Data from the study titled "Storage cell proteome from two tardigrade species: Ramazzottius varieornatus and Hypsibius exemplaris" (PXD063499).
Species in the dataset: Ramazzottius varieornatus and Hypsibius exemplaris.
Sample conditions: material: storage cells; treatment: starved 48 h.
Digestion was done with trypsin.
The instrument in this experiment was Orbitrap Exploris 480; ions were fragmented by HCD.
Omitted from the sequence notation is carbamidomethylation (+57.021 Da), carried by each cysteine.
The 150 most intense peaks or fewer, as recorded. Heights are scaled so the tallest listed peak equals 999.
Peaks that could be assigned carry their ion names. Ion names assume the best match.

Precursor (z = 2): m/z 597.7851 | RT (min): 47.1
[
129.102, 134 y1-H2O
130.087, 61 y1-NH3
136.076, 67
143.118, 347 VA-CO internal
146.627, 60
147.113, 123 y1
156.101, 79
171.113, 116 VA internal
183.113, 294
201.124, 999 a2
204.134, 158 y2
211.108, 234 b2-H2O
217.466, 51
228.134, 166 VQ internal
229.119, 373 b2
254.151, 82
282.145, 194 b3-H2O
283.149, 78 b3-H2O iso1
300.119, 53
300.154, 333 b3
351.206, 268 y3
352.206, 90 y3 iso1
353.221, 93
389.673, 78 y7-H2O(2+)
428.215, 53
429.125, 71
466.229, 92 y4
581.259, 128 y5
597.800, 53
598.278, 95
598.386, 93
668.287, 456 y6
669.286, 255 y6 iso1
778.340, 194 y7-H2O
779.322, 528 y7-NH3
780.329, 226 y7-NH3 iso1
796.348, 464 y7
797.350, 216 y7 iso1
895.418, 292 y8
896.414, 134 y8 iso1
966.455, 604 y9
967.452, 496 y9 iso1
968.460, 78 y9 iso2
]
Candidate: EVAVQSDDFGK
ID confidence: 0.99
Modifications: none | Chemical formula: C51H79N13O20 | Calculated monoisotopic mass: 1193.5564 Da | Share of listed intensity explained: 87% | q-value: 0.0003 | Source protein: SH3 domain-containing protein (RvY_12154-1, A0A1D1VKI9) | Residues: 284-294 | Residues the ladder does not order: E1-V2